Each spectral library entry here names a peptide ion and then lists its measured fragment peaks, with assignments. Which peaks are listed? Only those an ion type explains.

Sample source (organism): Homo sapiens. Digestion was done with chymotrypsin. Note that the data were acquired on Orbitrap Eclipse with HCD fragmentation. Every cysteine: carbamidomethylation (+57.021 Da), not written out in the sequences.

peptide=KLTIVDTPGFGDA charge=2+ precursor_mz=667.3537
120.080	91	imm(F)
187.070	18	y2-H2O+
205.081	45	y2+
302.150	18	internal PGF
409.172	19	y4+
456.318	19	b4+
474.199	76	internal PGFGD
555.382	23	b5+
563.247	100	y6+
658.353	16	precursor-H2O++
670.412	23	b6+
753.447	22	b7-H2O+
771.461	47	b7+
907.513	20	b9-H2O+
925.536	87	b9+
1072.591	23	b10+
Assignment confidence: very high

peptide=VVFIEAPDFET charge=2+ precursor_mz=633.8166
120.065	40	y1+
120.080	100	imm(F)
169.097	11	internal AP
171.149	59	a2+
185.092	8	internal PD-CO
199.144	65	b2+
213.087	59	internal PD
231.097	44	y2-H2O+
233.164	39	internal FI-CO
243.134	17	internal IE
247.144	8	internal VF
249.124	8	internal FE-CO
261.160	24	internal FI
277.118	31	internal FE
284.125	15	internal APD
314.172	10	internal IEA
346.212	60	b3+
360.157	38	internal PDF
378.165	13	y3-H2O+
390.204	18	internal FIE
459.295	13	b4+
461.238	19	internal FIEA
489.198	51	internal PDFE
588.345	12	b5+
590.250	18	y5-H2O+
608.258	18	y5+
659.374	24	b6+
661.291	9	y6-H2O+
679.293	12	y6+
871.462	9	b8+
Assignment confidence: very high